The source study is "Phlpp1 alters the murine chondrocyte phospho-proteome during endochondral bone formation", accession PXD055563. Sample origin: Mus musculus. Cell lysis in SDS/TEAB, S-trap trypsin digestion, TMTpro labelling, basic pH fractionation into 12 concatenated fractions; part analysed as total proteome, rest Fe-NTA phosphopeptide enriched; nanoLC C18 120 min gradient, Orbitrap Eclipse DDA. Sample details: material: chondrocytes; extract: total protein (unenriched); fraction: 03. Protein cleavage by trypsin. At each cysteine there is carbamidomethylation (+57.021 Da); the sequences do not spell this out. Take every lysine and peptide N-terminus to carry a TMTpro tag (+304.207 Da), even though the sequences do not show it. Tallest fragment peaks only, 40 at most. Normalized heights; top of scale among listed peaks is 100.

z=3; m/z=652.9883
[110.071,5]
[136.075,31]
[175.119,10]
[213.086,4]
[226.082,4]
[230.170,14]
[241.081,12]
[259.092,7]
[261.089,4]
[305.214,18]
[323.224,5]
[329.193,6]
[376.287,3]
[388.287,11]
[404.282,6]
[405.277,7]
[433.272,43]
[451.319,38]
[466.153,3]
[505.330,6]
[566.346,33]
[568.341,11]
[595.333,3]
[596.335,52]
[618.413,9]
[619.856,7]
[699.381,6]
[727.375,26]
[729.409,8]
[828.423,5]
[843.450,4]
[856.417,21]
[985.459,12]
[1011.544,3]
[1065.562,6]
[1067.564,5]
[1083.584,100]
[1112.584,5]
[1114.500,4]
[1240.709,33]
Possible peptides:
#1 QYMEEENYDK (99%)
Formula: C73[13C]14H131N15[15N]4O29S; Theoretical neutral mass: 1955.9432 Da; Matched intensity: 58%; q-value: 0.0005
Explained peaks: Imm-Y at 136.075; internal EE-H2O at 241.081; internal EE at 259.092; internal ME at 261.089; tag ion at 305.214; a_1 at 405.277; b_1 at 433.272; y_1 at 451.319; y_2 at 566.346; a_2 at 568.341; b_2 at 596.335; a_3 at 699.381; b_3 at 727.375; y_3 at 729.409; a_4 at 828.423; y_4 at 843.450; b_4 at 856.417; b_5 at 985.459; b_6 at 1114.500